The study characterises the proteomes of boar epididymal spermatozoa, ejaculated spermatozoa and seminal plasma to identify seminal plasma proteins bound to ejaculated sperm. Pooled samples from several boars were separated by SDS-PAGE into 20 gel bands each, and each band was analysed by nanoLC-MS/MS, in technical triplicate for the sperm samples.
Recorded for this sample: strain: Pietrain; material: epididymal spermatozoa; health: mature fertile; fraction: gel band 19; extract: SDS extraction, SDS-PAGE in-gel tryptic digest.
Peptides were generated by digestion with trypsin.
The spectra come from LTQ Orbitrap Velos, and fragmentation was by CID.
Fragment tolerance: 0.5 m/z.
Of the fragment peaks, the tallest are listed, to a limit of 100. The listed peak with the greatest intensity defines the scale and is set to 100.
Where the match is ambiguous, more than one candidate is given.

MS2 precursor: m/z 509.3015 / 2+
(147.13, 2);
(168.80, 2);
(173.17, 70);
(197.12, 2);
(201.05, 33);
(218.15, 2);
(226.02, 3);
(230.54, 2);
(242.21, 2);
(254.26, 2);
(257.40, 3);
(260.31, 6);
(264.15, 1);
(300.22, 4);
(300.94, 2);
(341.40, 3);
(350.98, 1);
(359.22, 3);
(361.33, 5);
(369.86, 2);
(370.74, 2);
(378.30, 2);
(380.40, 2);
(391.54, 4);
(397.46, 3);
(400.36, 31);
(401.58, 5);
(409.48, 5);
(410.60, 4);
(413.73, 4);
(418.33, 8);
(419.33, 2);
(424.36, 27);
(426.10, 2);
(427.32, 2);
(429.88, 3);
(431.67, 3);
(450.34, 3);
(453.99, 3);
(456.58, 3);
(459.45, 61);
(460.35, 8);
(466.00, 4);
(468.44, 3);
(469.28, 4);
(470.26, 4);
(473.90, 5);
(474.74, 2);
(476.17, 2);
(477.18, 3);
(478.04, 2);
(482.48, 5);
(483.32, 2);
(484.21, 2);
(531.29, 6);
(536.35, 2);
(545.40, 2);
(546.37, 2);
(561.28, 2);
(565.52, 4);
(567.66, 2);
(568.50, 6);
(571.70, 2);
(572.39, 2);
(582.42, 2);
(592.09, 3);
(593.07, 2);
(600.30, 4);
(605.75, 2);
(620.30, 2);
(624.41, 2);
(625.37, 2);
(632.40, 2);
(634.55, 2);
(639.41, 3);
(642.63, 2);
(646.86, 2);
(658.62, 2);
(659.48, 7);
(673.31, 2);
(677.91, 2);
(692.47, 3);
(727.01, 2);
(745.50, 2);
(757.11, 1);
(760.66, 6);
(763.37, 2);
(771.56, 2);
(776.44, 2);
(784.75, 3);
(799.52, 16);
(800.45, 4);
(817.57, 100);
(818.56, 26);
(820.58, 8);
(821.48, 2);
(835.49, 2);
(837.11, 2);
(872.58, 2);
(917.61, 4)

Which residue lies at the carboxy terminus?
That is lysine (K).

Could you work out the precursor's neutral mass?
1016.588 Da, calculated as (m/z − 1.00728) × 2.

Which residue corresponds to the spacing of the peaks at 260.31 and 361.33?
The two peaks differ by 101.02; this matches threonine (T), residue mass 101.05.

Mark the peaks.
| m/z | ion |
|---|---|
| 260.31 | y2 +LK |
| 361.33 | y3 +T |
| 418.33 | y4 +G |
| 659.48 | y6 +QI |
| 817.57 | y8 +GT |
| 201.05 | b2 +SI |
| 359.22 | b4 +GT |
| 600.30 | b6 +QI |
| 799.52 | y8-H2O |
| 469.28 | b5-H2O |
| 470.26 | b5-NH3 |
| 639.41 | b7-H2O |
| 173.17 | a2 |
| 400.36 | y4-H2O or y8-H2O^2 |
| 419.33 | y4 M+1 |
| 818.56 | y8 M+1 |

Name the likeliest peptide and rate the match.
SIGTQIGTLK, 99%

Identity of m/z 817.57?
The peak at m/z 817.57 belongs to y8, i.e. the last 8 residues (GTQIGTLK), charge 1+.

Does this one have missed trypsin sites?
Zero.

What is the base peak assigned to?
The annotation at m/z 817.57 is y8, which stands for the last 8 residues (GTQIGTLK), charge 1+.

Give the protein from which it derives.
Acrosin-binding protein (ACRBP, Q29016), residues 411 to 420; number of other genes with the same peptide: 1.